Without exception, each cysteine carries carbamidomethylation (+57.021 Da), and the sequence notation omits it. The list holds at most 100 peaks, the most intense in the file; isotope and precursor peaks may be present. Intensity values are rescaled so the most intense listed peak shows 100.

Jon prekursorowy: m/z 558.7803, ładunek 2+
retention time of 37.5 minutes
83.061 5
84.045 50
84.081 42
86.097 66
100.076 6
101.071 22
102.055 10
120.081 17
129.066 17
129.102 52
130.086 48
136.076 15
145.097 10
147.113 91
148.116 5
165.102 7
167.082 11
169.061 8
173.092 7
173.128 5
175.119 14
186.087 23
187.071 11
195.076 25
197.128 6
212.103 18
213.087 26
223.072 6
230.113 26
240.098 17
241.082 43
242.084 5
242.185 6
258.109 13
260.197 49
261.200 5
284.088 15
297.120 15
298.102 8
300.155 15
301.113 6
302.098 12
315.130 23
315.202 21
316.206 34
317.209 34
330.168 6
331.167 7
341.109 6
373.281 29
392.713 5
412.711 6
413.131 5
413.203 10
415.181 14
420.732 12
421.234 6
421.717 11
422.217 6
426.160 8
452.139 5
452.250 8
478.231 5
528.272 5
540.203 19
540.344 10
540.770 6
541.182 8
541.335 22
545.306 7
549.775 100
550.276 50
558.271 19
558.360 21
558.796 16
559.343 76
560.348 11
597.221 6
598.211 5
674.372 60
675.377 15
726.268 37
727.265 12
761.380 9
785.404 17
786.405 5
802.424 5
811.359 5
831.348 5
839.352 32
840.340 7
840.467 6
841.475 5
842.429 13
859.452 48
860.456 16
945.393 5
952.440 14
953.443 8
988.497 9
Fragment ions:
y1: 147.113
y2: 260.197
y3: 373.281
y6: 674.372
y7: 802.424
y8: 859.452
y9: 988.497
b2: 258.109
b3: 315.130
y1-H2O: 129.102
y1-NH3: 130.086
y2-H2O: 242.185
y5-H2O: 541.335
y7-NH3: 785.404
y7-H2O 2+: 392.713
y8-NH3: 842.429
y8-NH3 2+: 421.717
b2-H2O: 240.098
b2-NH3: 241.082
b3-H2O: 297.120
b3-NH3: 298.102
b4-NH3: 426.160
b5-H2O: 540.203
b6-H2O: 597.221
b6-NH3: 598.211
b7-H2O: 726.268
b8-H2O: 839.352
b8-NH3: 840.340
b9-H2O: 952.440
a1: 101.071
a2: 230.113
p-H2O 2+: 549.775
internal-EG-H2O: 169.061
internal-GQ: 186.087
internal-EG: 187.071
internal-DGE-H2O: 284.088
internal-GEL: 300.155
internal-GQD: 301.113
internal-DGE: 302.098
internal-DGEL: 415.181
imm(E-H2O): 84.045
imm(K-NH3): 84.081
imm(L/I): 86.097
imm(E): 102.055
y1 isotope: 148.116
b2-NH3 isotope: 242.084
y2 isotope: 261.200
y8-NH3 2+ isotope: 422.217
p-H2O 2+ isotope: 550.276
y6 isotope: 675.377
b7-H2O isotope: 727.265
y7-NH3 isotope: 786.405
y8 isotope: 860.456
b9-H2O isotope: 953.443
Hits:
#1 QEGQDGELLK, confident, 99%
Formula: C46H77N13O19 | Order taken from the database: D5-E7

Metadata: This sample is of Segatella baroniae B14 origin. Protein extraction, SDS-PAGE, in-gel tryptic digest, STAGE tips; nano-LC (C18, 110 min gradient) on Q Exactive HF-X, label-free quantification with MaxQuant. Sample conditions: strain: B14; material: cells; medium: M2-B. Proteins were cut into peptides with trypsin. The technique used to fragment the peptides was HCD.